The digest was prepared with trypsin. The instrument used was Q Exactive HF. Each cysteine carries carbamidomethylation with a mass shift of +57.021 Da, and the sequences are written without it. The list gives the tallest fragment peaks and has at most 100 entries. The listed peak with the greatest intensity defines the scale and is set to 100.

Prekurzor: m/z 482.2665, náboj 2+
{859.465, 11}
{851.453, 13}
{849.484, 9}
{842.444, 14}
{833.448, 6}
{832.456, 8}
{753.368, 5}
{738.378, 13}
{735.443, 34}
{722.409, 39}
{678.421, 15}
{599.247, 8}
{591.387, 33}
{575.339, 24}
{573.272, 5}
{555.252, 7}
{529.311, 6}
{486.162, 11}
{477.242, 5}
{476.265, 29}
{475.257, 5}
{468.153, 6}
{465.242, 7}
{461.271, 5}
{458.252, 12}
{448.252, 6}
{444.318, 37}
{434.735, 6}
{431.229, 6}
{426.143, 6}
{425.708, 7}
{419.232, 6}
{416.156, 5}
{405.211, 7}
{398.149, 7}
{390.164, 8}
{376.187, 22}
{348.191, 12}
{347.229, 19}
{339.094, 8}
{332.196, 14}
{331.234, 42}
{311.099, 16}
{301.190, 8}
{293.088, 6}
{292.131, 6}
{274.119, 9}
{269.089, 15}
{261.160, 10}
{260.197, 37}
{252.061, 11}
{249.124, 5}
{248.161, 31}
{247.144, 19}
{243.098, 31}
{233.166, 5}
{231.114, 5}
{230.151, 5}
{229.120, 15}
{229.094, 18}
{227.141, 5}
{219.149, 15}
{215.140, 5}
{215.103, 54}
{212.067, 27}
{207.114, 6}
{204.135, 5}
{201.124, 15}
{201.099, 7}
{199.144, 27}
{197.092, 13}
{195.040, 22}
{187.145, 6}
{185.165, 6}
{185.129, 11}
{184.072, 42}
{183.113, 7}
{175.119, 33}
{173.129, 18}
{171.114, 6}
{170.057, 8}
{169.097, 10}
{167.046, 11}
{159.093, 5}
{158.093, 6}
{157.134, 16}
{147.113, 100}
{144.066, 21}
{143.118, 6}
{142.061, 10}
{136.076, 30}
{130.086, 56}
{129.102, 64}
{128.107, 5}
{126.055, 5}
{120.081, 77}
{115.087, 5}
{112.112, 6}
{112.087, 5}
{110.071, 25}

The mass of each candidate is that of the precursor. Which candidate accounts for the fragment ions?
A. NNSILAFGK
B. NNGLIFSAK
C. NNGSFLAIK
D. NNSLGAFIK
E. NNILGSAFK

Best fit: C
Tally of matched b and y ions: 5 for A, 5 for B, 9 for C, 5 for D and 4 for E.

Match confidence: 99%
Fragment assignments: imm F at 120.081; y1-H2O at 129.102; y1-NH3 at 130.086; y1 at 147.113; a2 at 201.099; b2-NH3 at 212.067; b2 at 229.094; y2 at 260.197; b3-NH3 at 269.089; internal-GSF-H2O at 274.119; internal-GSF at 292.131; y3 at 331.234; internal-FLA at 332.196; internal-SFL at 348.191; internal-GSFL at 405.211; internal-SFLA at 419.232; y4 at 444.318; y5 at 591.387; y6 at 678.421; y7 at 735.443; y8-NH3 at 832.456; y8 at 849.484